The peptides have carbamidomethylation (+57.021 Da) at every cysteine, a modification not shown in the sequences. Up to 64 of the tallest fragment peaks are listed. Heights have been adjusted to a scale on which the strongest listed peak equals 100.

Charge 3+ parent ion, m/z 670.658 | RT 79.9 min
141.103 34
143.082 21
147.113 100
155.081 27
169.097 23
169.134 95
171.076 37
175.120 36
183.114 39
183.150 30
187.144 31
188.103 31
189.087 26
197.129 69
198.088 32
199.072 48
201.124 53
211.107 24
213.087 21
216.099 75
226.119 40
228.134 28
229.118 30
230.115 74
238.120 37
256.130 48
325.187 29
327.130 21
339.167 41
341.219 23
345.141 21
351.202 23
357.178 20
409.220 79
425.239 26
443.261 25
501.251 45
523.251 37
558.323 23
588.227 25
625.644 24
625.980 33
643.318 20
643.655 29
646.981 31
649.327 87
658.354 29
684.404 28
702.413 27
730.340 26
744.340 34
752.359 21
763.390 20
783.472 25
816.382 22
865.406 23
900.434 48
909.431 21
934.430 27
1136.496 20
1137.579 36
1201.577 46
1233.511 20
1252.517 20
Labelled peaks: no ion series assigned
Sequence: no confident match

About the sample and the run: Digestion protease: trypsin. Acquisition: HCD on Q Exactive HF.